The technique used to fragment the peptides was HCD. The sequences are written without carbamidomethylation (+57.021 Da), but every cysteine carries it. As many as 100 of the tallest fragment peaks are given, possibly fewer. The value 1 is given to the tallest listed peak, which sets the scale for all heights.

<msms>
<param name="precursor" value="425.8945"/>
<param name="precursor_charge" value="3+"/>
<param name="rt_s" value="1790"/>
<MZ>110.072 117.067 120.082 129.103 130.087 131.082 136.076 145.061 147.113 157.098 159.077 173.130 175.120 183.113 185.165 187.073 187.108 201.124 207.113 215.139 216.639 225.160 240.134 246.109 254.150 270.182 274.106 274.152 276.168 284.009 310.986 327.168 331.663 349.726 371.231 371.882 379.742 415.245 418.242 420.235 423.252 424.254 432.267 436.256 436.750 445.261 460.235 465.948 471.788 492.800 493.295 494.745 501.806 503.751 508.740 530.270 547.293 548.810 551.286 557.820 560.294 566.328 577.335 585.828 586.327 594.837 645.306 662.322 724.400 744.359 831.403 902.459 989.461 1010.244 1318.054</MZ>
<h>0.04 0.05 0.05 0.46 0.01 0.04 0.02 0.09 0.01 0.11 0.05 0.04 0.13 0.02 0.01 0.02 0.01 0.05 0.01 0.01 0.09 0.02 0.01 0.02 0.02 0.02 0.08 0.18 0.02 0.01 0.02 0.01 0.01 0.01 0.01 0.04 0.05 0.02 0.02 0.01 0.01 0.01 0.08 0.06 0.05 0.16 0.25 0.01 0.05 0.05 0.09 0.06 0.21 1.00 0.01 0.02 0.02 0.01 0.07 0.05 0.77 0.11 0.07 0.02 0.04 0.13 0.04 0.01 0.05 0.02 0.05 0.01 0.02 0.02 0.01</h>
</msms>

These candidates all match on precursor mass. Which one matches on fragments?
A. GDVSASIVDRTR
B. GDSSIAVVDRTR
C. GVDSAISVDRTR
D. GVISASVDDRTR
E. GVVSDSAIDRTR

Answer: D, GVISASVDDRTR. Compare the matched b and y ions: 7 for A, 7 for B, 9 for C, 14 for D and 9 for E.

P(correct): 99%
Annotated peaks: y1 (175.120); y2 (276.168); y3 (432.267); y3(2+) (216.639); y4 (547.293); y4(2+) (274.152); y5 (662.322); y5(2+) (331.663); y8(2+) (460.235); y9(2+) (503.751); y10(2+) (560.294); b2 (157.098); b3 (270.182); b11(2+) (551.286); y3-17 (415.245); y4-17 (530.270); y5-17 (645.306); y6-17 (744.359); y7-17 (831.403); y9-17 (989.461); y9-18(2+) (494.745); a2 (129.103); int(SA-28) (131.082); int(SA) (159.077); int(IS-28) (173.130); int(IS-18) (183.113); int(SV) (187.108); int(IS) (201.124); int(SAS) (246.109); int(VISA) (371.231)